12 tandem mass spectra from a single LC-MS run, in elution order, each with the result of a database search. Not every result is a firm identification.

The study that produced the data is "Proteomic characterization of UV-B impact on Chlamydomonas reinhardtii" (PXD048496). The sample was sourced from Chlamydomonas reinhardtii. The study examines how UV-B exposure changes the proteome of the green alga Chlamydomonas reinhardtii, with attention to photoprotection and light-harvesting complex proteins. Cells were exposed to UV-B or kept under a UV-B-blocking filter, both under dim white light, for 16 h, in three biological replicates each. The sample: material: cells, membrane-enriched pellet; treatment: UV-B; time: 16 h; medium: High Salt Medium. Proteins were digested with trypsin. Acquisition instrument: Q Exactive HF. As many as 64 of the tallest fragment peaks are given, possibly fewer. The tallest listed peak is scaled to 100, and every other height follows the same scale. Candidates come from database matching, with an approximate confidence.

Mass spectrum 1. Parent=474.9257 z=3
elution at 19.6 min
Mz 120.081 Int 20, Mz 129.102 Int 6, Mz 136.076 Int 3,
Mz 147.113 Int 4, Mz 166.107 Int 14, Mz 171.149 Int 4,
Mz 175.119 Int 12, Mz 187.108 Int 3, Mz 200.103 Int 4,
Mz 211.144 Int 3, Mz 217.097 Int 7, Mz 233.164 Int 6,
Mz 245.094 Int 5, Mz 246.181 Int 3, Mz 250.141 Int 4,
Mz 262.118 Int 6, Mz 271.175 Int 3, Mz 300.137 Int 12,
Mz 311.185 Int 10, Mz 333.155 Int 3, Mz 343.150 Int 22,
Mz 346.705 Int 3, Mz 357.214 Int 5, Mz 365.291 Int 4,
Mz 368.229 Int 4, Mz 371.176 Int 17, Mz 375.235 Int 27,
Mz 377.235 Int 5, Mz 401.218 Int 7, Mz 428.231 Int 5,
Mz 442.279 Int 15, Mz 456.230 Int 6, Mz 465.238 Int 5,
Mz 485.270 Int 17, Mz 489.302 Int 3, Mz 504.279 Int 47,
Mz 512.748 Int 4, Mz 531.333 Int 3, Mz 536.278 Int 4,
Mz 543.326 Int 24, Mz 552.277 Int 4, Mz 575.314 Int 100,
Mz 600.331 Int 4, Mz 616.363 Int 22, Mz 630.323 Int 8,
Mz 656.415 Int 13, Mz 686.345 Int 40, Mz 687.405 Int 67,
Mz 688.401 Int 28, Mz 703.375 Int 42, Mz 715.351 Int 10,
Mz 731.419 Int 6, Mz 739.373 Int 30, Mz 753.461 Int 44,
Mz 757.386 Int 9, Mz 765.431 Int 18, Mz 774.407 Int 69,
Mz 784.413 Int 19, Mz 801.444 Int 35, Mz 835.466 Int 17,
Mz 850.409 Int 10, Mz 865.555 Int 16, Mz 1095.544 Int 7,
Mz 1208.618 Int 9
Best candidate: no peptide assigned

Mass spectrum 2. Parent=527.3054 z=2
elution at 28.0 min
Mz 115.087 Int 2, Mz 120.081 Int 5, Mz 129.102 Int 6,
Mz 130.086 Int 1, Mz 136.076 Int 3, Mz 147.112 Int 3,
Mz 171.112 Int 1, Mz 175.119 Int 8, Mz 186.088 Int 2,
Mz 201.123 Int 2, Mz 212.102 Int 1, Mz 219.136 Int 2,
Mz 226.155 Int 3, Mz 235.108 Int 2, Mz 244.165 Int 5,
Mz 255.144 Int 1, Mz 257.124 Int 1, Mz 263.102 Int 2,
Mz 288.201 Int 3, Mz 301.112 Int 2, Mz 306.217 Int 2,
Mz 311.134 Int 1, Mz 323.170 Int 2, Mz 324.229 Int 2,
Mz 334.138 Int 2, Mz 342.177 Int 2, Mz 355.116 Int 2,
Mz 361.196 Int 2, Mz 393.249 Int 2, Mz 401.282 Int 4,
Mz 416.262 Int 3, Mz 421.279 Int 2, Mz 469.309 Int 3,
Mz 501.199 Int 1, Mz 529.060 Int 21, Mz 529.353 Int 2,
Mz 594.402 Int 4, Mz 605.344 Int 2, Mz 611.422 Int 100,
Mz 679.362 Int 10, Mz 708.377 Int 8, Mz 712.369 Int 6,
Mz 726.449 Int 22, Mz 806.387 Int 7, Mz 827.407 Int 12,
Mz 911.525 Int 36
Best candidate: no confident match

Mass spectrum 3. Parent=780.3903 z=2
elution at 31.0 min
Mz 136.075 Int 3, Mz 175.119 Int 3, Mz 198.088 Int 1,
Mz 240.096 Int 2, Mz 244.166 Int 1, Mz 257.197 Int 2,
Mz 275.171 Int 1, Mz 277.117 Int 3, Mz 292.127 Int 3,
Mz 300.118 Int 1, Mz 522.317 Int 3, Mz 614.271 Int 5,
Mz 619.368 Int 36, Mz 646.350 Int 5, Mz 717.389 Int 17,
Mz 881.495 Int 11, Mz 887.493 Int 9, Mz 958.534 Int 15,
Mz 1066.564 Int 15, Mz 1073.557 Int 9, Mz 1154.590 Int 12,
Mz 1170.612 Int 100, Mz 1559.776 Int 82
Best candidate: GSASSPDAGLAELSAAR
Confidence: strong
Other contenders: none close
PTMs: none; Error: +4.7 ppm; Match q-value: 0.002
Explained peaks:
175.119: y1
198.088: b3-H2O
300.118: internal SPD
646.350: y6
717.389: y7
887.493: y9
958.534: y10
1073.557: y11
1170.612: y12
1559.776: precursor

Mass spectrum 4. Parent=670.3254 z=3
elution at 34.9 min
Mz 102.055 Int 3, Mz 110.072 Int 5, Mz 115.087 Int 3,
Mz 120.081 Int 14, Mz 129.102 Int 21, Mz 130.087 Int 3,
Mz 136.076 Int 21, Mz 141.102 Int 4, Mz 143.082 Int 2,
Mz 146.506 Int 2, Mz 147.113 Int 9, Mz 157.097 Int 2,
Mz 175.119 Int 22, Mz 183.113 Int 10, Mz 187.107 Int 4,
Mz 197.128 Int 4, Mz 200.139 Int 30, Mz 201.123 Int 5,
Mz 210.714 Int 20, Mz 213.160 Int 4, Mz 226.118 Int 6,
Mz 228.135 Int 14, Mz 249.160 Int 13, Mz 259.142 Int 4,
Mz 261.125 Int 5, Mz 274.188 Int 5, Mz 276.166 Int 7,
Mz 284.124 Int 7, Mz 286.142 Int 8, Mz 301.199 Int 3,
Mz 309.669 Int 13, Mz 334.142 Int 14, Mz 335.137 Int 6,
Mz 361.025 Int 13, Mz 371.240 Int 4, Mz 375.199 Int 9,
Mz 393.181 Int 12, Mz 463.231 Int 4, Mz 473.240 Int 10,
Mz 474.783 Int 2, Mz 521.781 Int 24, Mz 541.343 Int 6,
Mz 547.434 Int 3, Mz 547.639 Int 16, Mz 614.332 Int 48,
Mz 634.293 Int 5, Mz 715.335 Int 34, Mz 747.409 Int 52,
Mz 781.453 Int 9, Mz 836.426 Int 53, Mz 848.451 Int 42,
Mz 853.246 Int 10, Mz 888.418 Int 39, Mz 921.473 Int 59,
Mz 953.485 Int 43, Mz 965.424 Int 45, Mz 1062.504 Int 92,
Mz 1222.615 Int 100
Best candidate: no confident match

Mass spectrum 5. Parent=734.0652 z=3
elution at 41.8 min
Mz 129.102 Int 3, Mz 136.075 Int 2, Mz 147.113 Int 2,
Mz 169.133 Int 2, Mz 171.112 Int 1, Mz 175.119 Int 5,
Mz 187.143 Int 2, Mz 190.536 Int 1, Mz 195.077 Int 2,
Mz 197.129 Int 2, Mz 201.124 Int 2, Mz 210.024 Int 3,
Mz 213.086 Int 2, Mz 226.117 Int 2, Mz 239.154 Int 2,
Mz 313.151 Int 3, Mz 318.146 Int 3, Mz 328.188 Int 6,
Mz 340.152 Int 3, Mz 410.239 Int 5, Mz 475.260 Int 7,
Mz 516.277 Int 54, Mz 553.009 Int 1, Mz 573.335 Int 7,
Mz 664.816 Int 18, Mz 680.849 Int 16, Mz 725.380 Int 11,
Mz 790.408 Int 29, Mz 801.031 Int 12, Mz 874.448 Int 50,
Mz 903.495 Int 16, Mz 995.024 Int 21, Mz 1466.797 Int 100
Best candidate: unidentified

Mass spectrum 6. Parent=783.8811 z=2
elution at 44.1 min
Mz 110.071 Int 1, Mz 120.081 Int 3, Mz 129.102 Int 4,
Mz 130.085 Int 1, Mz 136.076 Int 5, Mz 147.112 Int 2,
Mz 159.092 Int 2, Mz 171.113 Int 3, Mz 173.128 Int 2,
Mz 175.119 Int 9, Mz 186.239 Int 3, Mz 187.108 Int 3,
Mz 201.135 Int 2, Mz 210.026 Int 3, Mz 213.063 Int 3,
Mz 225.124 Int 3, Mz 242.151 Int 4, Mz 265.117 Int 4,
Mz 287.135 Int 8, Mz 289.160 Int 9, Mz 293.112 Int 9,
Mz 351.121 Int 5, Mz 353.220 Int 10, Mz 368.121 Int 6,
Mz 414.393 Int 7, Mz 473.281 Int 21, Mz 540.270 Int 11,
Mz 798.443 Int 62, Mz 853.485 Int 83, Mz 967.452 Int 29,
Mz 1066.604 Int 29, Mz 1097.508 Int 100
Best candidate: not identified

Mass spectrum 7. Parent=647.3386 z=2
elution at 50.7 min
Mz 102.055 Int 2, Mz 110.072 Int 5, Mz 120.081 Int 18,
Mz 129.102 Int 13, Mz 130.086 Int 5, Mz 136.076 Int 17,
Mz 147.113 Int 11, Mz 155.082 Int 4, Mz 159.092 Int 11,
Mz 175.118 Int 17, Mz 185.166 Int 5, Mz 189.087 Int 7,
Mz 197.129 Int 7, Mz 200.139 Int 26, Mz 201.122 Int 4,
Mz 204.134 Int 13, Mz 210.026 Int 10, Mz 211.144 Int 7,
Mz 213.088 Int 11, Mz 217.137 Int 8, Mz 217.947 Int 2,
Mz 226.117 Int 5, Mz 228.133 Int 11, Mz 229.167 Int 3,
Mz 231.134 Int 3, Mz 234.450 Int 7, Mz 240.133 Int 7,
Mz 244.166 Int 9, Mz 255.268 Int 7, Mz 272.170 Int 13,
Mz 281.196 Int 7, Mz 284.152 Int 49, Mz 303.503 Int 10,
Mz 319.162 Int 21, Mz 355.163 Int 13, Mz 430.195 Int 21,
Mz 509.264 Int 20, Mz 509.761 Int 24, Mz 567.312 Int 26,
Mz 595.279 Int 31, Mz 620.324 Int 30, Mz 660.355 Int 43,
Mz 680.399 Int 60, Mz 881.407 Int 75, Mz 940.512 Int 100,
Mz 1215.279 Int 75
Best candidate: unassigned

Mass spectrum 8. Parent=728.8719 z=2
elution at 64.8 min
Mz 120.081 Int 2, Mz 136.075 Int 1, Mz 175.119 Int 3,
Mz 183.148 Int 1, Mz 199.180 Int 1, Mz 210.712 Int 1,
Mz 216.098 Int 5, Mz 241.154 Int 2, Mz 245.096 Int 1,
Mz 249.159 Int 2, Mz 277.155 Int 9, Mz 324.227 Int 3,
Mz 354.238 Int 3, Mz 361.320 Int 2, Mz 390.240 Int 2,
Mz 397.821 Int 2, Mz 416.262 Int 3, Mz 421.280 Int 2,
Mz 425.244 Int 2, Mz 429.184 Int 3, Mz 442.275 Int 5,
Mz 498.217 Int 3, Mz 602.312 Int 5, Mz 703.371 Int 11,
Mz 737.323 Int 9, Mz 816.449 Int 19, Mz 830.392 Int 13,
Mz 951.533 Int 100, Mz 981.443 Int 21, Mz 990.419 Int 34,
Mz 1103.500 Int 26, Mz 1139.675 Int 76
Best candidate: none found

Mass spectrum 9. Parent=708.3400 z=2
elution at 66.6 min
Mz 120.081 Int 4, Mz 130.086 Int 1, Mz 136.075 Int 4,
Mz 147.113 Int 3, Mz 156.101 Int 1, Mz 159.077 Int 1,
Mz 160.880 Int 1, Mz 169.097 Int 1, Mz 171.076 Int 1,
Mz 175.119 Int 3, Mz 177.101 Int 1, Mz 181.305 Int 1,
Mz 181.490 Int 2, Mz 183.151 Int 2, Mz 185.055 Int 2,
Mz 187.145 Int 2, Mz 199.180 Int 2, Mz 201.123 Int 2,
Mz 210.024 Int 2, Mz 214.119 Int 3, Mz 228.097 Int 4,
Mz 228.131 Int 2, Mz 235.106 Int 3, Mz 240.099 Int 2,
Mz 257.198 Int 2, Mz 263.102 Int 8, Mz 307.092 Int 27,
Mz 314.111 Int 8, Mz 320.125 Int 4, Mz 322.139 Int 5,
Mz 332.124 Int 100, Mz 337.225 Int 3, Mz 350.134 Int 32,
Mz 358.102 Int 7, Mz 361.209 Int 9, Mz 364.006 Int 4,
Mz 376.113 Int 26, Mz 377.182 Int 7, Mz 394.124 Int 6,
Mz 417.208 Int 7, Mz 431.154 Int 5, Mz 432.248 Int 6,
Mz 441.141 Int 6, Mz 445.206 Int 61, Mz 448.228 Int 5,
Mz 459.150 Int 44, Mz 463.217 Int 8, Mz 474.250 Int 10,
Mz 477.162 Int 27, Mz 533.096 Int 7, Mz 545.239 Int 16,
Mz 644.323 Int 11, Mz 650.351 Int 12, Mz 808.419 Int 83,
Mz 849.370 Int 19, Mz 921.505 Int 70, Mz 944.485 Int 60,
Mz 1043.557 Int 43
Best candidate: none found

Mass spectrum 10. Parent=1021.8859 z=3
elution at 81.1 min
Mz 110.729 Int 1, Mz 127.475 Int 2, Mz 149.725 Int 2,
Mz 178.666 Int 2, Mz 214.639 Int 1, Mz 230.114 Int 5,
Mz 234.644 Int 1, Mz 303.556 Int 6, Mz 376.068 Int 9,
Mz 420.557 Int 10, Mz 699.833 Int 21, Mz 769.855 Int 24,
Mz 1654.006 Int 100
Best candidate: TQYNNNSTLTTTAPLTLVRPLNVYLQK
Confidence: weak
Other contenders: none close
Explained peaks:
230.114: b2
1654.006: y14

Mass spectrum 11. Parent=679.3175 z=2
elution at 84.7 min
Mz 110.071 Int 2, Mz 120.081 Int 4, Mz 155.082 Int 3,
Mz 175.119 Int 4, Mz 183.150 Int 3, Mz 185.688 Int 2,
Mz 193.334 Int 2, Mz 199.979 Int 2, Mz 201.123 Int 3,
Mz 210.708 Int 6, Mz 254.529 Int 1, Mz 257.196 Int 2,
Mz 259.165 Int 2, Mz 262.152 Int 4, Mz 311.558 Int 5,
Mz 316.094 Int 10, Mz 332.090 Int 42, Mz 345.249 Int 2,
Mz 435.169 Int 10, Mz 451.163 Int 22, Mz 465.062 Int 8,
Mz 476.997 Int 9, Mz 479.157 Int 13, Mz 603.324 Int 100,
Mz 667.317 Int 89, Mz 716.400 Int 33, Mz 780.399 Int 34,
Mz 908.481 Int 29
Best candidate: no peptide assigned

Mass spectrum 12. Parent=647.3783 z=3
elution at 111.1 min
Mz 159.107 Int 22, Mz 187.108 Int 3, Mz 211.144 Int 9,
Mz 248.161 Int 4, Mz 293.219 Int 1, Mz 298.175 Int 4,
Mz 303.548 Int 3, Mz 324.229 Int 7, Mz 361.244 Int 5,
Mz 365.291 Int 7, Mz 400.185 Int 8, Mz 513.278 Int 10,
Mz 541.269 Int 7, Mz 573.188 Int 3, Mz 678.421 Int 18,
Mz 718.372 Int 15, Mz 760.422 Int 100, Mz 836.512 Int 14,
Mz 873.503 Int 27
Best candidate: no confident match